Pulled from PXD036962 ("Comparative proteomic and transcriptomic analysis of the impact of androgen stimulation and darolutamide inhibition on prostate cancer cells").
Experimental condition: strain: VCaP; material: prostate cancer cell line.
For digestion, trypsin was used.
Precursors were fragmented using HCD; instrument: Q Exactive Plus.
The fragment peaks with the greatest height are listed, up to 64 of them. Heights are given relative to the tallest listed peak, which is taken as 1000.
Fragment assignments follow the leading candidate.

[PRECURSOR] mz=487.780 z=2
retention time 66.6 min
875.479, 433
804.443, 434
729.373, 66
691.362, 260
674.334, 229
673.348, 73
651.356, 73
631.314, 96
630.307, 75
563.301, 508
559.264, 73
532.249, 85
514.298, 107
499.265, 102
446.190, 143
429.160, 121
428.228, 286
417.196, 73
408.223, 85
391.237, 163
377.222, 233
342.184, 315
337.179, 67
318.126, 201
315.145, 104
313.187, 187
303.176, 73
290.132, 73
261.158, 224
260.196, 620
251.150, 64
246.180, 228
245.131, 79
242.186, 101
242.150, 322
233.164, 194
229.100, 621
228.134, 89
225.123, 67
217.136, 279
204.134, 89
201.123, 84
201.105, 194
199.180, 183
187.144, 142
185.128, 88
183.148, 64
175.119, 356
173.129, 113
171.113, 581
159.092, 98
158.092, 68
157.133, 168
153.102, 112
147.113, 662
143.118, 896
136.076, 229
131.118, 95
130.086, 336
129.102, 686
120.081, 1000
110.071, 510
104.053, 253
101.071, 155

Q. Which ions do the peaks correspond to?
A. y1 +K = 147.113 | y2 +V = 246.180 | y3 +M = 377.222 | y4 +W = 563.301 | y5 +Q = 691.362 | y6 +L = 804.443 | y7 +A = 875.479 | b2 +VA = 171.113 | b6 = 729.373 | y1-H2O = 129.102 | y1-NH3 = 130.086 | y5-NH3 = 674.334 | b2-H2O = 153.102 | a2 = 143.118 | int. ALQ = 313.187 | int. WMV = 417.196 | int. LQW = 428.228 | int. ALQW = 499.265 | immonium Q = 101.071 | immonium M = 104.053 | immonium W = 159.092

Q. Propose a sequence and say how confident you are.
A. VALQWMVK [firm, 99%]